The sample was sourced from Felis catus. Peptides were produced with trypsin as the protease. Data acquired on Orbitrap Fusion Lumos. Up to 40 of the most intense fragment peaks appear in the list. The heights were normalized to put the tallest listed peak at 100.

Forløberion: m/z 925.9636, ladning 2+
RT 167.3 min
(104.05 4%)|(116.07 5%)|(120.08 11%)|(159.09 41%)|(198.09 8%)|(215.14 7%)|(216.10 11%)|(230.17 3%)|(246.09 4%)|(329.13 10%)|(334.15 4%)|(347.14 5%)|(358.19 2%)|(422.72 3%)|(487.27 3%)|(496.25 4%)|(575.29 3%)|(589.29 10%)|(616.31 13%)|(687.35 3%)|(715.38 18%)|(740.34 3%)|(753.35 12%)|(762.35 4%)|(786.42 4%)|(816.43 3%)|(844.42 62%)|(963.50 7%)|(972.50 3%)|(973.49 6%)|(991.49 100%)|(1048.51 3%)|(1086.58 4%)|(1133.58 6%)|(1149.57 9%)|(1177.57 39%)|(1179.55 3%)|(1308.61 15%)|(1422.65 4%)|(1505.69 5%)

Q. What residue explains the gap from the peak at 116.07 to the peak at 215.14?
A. The difference is 99.07, which corresponds to valine (V), residue mass 99.07.

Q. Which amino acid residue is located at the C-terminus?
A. Proline (P)

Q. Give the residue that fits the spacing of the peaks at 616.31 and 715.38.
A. The observed gap, 99.07, agrees with the residue mass of valine (V), 99.07.

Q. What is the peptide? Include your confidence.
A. (+229.16)-EQEVEFWMNTIVP
Est. probability: 0.99

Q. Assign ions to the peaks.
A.
  104.05 immonium M
  116.07 y1
  120.08 immonium F
  159.09 immonium W
  198.09 internal-NT-H2O
  215.14 y2
  216.10 internal-NT
  230.17 whole tag
  246.09 internal-MN
  329.13 internal-MNT-H2O
  334.15 internal-FW
  347.14 internal-MNT
  487.27 b2
  616.31 b3
  715.38 b4
  816.43 a5
  844.42 b5
  963.50 a6
  991.49 b6
  1149.57 a7
  1177.57 b7
  1308.61 b8
  1422.65 b9
  1505.69 b10-H2O